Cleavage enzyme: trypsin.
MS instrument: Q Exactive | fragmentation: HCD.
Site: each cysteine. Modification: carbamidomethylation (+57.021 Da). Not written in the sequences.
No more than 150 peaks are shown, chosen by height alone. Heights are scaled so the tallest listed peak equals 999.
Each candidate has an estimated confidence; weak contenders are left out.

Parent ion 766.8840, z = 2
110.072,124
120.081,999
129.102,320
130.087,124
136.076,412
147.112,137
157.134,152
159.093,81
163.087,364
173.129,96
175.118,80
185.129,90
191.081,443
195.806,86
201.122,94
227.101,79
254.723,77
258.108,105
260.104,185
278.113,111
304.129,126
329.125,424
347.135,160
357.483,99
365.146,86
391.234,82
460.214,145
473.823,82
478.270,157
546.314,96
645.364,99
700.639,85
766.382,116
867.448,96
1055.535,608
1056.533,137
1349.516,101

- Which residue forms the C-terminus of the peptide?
  That is lysine (K).

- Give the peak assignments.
  imm F = 120.081, y9 = 1055.535, b1 = 191.081, a1 = 163.087, y1-H2O = 129.102, b2-H2O = 260.104, b3-H2O = 347.135, y4 = 478.270, b4-H2O = 460.214, y9 M+1 = 1056.533, y1 = 147.112, y1-NH3 = 130.087, b2 = 278.113, internal-SI-CO = 173.129, y7 = 867.448, internal-SI = 201.122, b3 = 365.146, y3 = 391.234

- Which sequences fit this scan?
  (carb)-FSSISTEFLSLMK, 0.90